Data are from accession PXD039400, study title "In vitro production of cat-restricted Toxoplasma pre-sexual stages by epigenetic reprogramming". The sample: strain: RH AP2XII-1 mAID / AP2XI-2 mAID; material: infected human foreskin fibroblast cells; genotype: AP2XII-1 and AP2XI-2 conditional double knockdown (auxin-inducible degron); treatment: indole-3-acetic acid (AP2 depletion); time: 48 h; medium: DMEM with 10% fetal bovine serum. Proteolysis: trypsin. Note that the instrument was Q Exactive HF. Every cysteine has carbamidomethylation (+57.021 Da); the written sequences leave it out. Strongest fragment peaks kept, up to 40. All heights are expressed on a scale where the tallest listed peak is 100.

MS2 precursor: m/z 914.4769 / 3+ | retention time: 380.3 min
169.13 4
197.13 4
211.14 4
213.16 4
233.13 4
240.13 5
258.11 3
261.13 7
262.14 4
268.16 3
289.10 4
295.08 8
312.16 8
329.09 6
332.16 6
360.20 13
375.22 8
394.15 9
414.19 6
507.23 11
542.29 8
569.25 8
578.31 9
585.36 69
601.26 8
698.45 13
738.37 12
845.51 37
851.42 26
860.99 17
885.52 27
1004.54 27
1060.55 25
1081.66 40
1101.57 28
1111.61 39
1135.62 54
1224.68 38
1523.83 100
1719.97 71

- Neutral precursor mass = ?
  2740.409 Da. Working: subtract the proton mass 1.00728 from the m/z, then multiply by 3.

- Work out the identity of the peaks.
  169.13  internal-PV-CO
197.13  internal-PV
211.14  internal-LP
213.16  b2
262.14  y2
268.16  internal-APV
289.10  internal-QC
295.08  internal-M(+15.99)M(+15.99)
312.16  internal-PVD
360.20  b3
375.22  y3
394.15  internal-VM(+15.99)M(+15.99)
507.23  b4
585.36  y5
698.45  y6
845.51  y7
1004.54  y18^2
1111.61  y9
1224.68  y10
1523.83  y13
1719.97  y15

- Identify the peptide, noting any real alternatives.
  1) IVM(+15.99)M(+15.99)VQCGAPVDALIEHFLPLLDK (prob. 0.99)

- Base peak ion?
  The identity of the m/z 1523.83 peak is y13: the last 13 residues (DALIEHFLPLLDK), charge 1+.